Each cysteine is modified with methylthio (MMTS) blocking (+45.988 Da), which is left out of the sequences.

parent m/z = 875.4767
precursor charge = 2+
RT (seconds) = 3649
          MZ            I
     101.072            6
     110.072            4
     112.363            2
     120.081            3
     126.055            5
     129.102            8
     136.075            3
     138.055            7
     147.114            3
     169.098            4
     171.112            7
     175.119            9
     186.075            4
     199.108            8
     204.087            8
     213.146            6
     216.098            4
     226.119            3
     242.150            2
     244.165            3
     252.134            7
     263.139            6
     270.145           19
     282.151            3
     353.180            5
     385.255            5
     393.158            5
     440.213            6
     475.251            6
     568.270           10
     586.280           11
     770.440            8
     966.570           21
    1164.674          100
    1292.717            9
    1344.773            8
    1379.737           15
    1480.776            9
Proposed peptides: {"TPATSQPTPVAVSQPIR": "99%"}
Modifications: none
Elemental formula: C76H128N22O25
Explained intensity: 74%
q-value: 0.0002
Protein match: Afadin (AFDN, A0A8V0XL29)
Location: 1337-1353
Protein's organism: Gallus gallus
Order not shown by the fragments: T1-P2, P7-T8, P9-V10, A11-Q14, P15-I16
Annotation:
| m/z | ion |
|---|---|
| 175.119 | y1 |
| 385.255 | y3 |
| 770.440 | y7 |
| 966.570 | y9 |
| 1164.674 | y11 |
| 1292.717 | y12 |
| 1379.737 | y13 |
| 199.108 | b2 |
| 270.145 | b3 |
| 586.280 | b6 |
| 252.134 | b3-H2O |
| 353.180 | b4-H2O |
| 440.213 | b5-H2O |
| 568.270 | b6-H2O |
| 171.112 | a2 |
| 242.150 | a3 |
| 169.098 | int. PA |
| 216.098 | int. SQ |
| 226.119 | int. QP |
| 101.072 | Imm-Q |

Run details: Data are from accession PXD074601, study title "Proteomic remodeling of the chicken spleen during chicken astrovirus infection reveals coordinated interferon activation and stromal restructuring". The sample was obtained from Gallus gallus. The sample: strain: specific-pathogen-free White Leghorn; material: spleen; time: 4 days post-infection. Enzymatic digestion was performed using trypsin. The experiment used Q Exactive as its mass spectrometer.